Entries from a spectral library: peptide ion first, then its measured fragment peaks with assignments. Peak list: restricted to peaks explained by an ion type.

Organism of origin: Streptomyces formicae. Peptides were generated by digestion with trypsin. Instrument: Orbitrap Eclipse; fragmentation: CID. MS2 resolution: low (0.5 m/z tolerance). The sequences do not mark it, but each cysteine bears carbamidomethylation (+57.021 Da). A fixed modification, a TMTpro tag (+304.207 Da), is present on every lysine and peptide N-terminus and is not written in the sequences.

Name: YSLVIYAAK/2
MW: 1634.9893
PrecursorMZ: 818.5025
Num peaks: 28
440.3 9 a1
451.3 40 y1
468.3 28 b1
522.4 44 y2
555.3 20 b2
584.8 6 y8 2+
593.5 46 y3
640.4 7 a3
650.4 11 b3-H2O
668.5 40 b3
756.5 86 y4
757.4 9 y4 isotope
767.5 100 b4
768.5 9 b4 isotope
809.5 19 prec-H2O 2+
869.6 77 y5
870.5 11 y5 isotope
880.6 88 b5
881.5 10 b5 isotope
968.7 42 y6
1043.6 50 b6
1081.7 18 y7
1114.7 53 b7
1115.7 8 b7 isotope
1168.8 45 y8
1169.7 9 y8 isotope
1185.7 29 b8
1186.7 7 b8 isotope
ID confidence: near certain

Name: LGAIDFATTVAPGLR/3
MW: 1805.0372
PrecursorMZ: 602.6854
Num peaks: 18
442.3 66 y4
497.3 21 b7 2+
513.3 100 y5
514.3 45 y5 isotope
518.3 12 a3
546.4 71 b3
547.8 22 b8 2+
588.8 59 b9-H2O 2+
612.3 33 y6
647.8 35 b10 2+
683.4 87 b11 2+
713.4 12 y7
774.4 15 b5
775.4 7 b5 isotope
814.4 13 y8
815.5 8 y8 isotope
867.4 5 y9-H2O
868.5 5 y9-NH3
ID confidence: near certain

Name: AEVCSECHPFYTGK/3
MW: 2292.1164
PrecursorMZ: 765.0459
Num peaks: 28
451.3 6 y1
505.3 8 b2
508.3 23 y2
508.8 19 y6 2+
568.4 7 y7-H2O 2+
577.3 5 y7 2+
604.3 5 b3
609.4 41 y3
610.3 5 y3 isotope
639.3 49 b8 2+
657.4 15 y8 2+
687.8 8 b9 2+
747.4 14 b4-NH3
748.4 4 b4-NH3 isotope
772.4 16 y4
773.5 6 y4 isotope
842.8 28 b11 2+
884.3 11 b12-H2O 2+
893.4 5 b12 2+
919.5 11 y5
980.4 19 b6
981.4 6 b6 isotope
1016.6 100 y6
1017.5 28 y6 isotope
1140.5 37 b7
1141.6 7 b7 isotope
1277.6 24 b8
1278.6 11 b8 isotope
ID confidence: near certain

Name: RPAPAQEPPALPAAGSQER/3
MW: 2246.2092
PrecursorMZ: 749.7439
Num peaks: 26
408.2 12 y8 2+
461.3 5 b1
463.4 16 b6 2+
527.8 84 b7 2+
548.9 4 y11 2+
576.3 35 y5
597.4 100 y12 2+
625.1 4 b9 2+
647.3 11 y6
660.4 49 b10 2+
716.9 67 b11 2+
815.4 100 y8
816.4 23 y8 isotope
925.6 9 b6
928.4 11 y9
999.5 6 y10
1037.0 14 b18 2+
1054.6 67 b7
1055.5 17 b7 isotope
1096.6 23 y11
1097.5 9 y11 isotope
1193.6 64 y12
1194.6 23 y12 isotope
1319.8 4 b10
1432.8 10 b11
1433.8 4 b11 isotope
ID confidence: near certain